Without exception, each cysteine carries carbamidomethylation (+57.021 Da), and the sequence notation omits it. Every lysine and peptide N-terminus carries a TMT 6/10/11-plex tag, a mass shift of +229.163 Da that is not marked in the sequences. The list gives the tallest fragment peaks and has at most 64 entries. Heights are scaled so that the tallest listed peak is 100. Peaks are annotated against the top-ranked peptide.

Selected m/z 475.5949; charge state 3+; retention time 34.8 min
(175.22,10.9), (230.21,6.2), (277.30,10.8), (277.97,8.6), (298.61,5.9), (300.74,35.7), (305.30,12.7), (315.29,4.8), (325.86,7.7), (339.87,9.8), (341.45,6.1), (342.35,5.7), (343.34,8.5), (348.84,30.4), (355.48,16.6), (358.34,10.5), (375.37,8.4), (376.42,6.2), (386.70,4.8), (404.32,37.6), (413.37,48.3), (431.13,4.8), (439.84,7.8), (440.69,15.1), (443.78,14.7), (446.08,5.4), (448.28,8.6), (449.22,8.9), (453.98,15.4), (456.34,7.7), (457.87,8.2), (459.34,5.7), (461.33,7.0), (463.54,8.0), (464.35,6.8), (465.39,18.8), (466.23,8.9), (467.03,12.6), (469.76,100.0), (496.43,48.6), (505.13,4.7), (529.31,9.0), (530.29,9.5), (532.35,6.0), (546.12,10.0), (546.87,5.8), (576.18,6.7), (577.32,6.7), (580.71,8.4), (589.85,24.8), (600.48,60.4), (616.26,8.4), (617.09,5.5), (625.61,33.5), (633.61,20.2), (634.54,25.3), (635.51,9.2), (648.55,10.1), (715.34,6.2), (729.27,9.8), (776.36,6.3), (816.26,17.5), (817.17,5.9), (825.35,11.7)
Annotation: 175.22 -> y1, 300.74 -> y5^2, 305.30 -> b3^2, 348.84 -> b4^2, 358.34 -> y3-NH3, 375.37 -> y3, 404.32 -> b5-H2O^2, 413.37 -> b5^2, 465.39 -> y8^2, 469.76 -> precursor-H2O^3, 496.43 -> b2, 600.48 -> y5, 825.35 -> b5
Call: EHLSEPQSLR
Estimated probability: 0.98
Other contenders: nothing close
Mods: only the fixed ones
Elemental formula: C58[13C]4H102N17[15N]O20
Calculated mass: 1423.7622 Da
Precursor mass error: +0.4 ppm
Share of listed intensity explained: 47%
Cleavages seen: 6 of 9
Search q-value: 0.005
Source protein: Brefeldin A-inhibited guanine nucleotide-exchange protein 3 (Arfgef3, Q3UGY8)
Measured neutral mass: 1423.763 Da
Stretches of unproven order: E1-H2, P6-Q7, S8-L9

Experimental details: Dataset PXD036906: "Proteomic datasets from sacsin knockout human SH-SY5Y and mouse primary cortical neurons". Source species: Mus musculus. Proteins were subjected to digestion with trypsin. These are CID spectra. Fragment m/z values are accurate only to about 0.5.